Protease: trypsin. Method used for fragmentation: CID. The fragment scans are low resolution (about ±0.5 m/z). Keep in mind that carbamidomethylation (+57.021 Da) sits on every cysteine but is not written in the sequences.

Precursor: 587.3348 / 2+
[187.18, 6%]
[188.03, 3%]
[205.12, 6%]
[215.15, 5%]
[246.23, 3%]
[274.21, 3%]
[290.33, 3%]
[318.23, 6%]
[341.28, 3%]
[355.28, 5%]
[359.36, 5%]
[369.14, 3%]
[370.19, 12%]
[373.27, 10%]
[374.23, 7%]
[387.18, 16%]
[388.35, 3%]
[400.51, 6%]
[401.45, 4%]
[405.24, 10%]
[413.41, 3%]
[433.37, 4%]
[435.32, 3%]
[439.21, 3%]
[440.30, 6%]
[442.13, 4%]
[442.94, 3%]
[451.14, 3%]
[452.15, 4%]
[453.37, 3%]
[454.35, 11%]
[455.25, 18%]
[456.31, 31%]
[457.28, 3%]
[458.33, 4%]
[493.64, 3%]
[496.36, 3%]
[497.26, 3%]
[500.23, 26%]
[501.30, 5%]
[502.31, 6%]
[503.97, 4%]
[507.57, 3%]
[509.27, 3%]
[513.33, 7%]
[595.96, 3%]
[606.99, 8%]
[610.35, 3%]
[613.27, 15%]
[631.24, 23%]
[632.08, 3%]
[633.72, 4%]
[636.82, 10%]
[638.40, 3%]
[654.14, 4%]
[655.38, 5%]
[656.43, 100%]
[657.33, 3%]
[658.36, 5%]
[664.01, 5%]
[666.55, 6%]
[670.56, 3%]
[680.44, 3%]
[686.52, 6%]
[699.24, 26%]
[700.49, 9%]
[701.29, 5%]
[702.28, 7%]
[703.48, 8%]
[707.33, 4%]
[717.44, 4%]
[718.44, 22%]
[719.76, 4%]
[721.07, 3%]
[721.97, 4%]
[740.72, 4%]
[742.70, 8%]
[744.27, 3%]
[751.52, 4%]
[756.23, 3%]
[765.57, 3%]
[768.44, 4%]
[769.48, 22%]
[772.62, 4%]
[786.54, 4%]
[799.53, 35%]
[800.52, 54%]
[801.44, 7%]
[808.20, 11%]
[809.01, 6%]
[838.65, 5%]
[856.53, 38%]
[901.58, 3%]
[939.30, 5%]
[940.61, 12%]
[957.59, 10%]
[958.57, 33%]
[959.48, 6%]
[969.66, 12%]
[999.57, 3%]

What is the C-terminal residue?
R = arginine.

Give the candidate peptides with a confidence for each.
GM(+15.99)ISILSPLAR, probability 0.99

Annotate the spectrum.
b2 at 205.12 | y2 at 246.23 | b3 at 318.23 | y3-H2O at 341.28 | b4-H2O at 387.18 | b4-H2O+i at 388.35 | b4 at 405.24 | y4 at 456.31 | y4+i at 457.28 | b5-H2O at 500.23 | b5-H2O+i at 501.30 | b6-H2O at 613.27 | b6 at 631.24 | b6+i at 632.08 | y6-H2O at 638.40 | y6 at 656.43 | y6+i at 657.33 | b7-H2O at 700.49 | b7-H2O+i at 701.29 | b7 at 718.44 | y7-H2O at 751.52 | y7 at 769.48 | y8 at 856.53 | y9 at 969.66 | b10 at 999.57

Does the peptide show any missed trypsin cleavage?
Zero missed sites.

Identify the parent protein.
Transcription elongation factor GreA (greA, Q6ML22, Bdellovibrio bacteriovorus), residues 122 to 132.